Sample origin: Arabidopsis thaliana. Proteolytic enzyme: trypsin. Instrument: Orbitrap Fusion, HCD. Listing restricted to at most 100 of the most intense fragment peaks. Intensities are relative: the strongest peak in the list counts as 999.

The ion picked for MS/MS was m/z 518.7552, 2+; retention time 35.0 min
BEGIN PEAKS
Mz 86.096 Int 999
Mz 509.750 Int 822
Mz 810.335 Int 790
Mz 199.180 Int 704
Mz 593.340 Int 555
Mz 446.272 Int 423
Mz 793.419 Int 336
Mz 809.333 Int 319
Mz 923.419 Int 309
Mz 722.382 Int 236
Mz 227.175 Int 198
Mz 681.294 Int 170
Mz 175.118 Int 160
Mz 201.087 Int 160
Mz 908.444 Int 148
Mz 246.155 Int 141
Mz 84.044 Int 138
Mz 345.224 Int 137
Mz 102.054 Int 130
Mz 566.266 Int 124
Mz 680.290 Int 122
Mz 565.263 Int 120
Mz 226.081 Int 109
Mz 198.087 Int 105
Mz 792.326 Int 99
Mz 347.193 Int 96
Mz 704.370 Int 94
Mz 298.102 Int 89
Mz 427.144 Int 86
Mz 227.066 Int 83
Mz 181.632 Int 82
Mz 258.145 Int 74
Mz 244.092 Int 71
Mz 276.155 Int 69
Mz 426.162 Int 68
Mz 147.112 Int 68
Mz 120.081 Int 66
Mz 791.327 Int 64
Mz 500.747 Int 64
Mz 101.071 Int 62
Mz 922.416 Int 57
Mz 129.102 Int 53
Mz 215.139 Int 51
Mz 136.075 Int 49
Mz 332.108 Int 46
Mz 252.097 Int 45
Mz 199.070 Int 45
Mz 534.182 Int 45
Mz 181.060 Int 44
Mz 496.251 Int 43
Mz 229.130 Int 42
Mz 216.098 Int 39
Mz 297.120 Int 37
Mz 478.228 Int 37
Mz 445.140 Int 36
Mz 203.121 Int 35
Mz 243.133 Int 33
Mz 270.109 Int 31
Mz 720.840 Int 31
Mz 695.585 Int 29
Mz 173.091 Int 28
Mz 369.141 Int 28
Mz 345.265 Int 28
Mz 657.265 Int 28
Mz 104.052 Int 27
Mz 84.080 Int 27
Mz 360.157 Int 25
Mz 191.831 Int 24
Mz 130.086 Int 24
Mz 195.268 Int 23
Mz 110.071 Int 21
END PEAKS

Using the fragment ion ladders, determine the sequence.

In neutral form, the 2+ precursor at m/z 518.7552 has a mass of 1035.496 Da.

y ladder as read from the C-terminus, with water plus a proton (19.018) as the base:
y1 175.118: +156.100 = R
y2 246.155: +71.037 = A
y3 345.224: +99.069 = V
y4 446.272: +101.048 = T
y5 593.340: +147.068 = F
y6 722.382: +129.042 = E
y7 793.419: +71.037 = A
y8 908.444: +115.025 = D
Difference between MH+ and the last y ion: 128.06 = Q

The peptide QDAEFTVAR is the match, with a theoretical mass of 1035.499 Da.

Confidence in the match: 99%
Fragment annotation:
509.75: prec-H2O++
593.34: y5
446.27: y4
793.42: y7
722.38: y6
175.12: y1
908.44: y8
246.16: y2
84.04: Imm-E-H2O
345.22: y3
102.05: Imm-E
226.08: b2-H2O
704.37: y6-H2O
298.10: b3-NH3
427.14: b4-NH3
227.07: b2-NH3
244.09: b2
426.16: b4-H2O
120.08: Imm-F
101.07: a1
229.13: y2-NH3
216.10: a2
297.12: b3-H2O
Further peaks fit a co-eluting peptide: LLEDSMAEK (2+), giving y1 147.11, b2 227.18, y2 276.16, y3 347.19, y5 565.26, y6 680.29, y7 809.33, y8 922.42